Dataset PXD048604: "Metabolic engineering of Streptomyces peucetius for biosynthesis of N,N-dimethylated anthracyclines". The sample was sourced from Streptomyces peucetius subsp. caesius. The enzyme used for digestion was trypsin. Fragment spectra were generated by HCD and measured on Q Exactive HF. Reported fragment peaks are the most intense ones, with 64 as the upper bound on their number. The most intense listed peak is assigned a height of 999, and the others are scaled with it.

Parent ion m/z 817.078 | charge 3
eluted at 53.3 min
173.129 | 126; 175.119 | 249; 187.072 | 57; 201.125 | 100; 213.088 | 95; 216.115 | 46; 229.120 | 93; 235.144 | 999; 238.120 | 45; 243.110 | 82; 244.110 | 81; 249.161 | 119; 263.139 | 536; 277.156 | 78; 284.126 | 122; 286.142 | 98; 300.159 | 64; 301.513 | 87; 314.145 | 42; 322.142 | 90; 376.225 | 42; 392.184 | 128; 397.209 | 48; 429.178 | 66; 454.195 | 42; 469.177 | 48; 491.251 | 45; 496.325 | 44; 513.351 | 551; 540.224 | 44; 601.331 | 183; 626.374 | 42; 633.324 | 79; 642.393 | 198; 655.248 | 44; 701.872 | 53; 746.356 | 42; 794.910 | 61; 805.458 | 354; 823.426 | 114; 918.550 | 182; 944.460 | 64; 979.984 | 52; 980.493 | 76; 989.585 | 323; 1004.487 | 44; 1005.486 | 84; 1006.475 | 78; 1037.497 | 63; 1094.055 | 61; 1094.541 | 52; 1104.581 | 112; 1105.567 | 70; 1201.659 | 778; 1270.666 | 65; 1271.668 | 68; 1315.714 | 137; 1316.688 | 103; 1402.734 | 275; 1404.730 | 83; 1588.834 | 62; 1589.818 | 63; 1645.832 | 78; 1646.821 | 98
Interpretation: VYLDAGNAGWSNPDALYEPLKR (prob. 99%)
PTMs: none; Chemical formula: C111H165N29O34; Matched intensity: 78%; Bonds covered: 15 of 21; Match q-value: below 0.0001
Interpreted peaks:
m/z 235.144: a2
m/z 1201.659: y10
m/z 513.351: y4
m/z 263.139: b2
m/z 805.458: y6
m/z 989.585: y8
m/z 1402.734: y12
m/z 175.119: y1
m/z 642.393: y5
m/z 601.331: y10++
m/z 918.550: y7
m/z 1315.714: y11
m/z 392.184: YLD internal
m/z 284.126: PDA internal
m/z 249.161: YL-CO internal
m/z 823.426: y14++
m/z 201.125: LD-CO internal
m/z 213.088: PD internal
m/z 229.120: LD internal
m/z 243.110: AGN internal
m/z 244.110: GW internal
m/z 1645.832: y14
m/z 277.156: YL internal
m/z 980.493: y18++ iso1
m/z 944.460: y17++
m/z 1037.497: y19++
m/z 1588.834: y13
m/z 1094.055: y20++
m/z 794.910: y13++
m/z 187.072: DA internal
m/z 701.872: y12++
m/z 979.984: y18++
m/z 397.209: PDAL internal
m/z 216.115: GW-CO internal
m/z 491.251: b4
m/z 496.325: y4-NH3
m/z 376.225: b3
m/z 314.145: AGNA internal